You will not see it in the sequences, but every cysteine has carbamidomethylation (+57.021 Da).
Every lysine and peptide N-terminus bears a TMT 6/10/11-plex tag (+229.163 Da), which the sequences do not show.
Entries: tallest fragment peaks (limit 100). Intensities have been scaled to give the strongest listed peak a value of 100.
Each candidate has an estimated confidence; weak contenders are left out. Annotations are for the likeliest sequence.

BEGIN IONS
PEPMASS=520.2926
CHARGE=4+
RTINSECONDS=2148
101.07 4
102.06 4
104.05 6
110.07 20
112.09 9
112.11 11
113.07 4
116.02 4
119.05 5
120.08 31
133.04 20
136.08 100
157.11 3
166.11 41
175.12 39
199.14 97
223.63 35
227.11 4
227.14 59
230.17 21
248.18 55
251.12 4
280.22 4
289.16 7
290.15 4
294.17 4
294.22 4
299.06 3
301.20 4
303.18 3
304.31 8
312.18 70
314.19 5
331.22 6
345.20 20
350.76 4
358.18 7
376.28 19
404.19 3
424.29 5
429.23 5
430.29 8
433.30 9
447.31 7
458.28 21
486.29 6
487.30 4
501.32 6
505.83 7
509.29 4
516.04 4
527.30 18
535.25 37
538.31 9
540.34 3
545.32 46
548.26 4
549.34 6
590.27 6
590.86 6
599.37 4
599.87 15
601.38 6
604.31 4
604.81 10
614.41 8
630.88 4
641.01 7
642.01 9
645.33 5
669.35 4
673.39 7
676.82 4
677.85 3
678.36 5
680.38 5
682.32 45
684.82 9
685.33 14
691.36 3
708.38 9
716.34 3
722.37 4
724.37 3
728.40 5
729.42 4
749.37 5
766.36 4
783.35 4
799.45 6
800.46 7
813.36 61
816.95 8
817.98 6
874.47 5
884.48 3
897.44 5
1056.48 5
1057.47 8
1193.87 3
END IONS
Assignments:
  136.08 imm. Y
  166.11 y2 2+
  175.12 y1
  223.63 y3 2+
  120.08 imm. F
  230.17 cleaved tag
  599.87 b6 2+
  112.09 imm. R-NH3
  816.95 b10 2+
  358.18 y6-H2O 2+
  673.39 b7 2+
  505.83 b4 2+
  549.34 b5 2+
  331.22 y2
  590.86 b6-H2O 2+
  429.23 y3-NH3
  424.29 b3 2+
  874.47 b11 2+
  350.76 b2 2+
  294.22 b1 2+
  516.04 precursor-NH3 4+
  157.11 y1-H2O
  540.34 b5-H2O 2+
What it could be:
  KLFYSTFATDDRR: 99%
Chemical formula: C89[13C]8H150N22[15N]2O26
Theoretical neutral mass: 2077.1362 Da
Intensity explained: 28%
Bond coverage: 10 of 12
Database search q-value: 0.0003
Protein: Enoyl-CoA hydratase, mitochondrial (Echs1, P14604)
Measured neutral mass: 2077.141 Da
Order not shown by the fragments: A8-D10

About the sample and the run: The sample comes from Rattus norvegicus. Conditions of this sample: material: adenohypophysis; multiplexed conditions: negative control and GnRH (gonadorelin) treated. Enzyme used for proteolysis: trypsin. Spectra were recorded on Q Exactive HF using HCD fragmentation.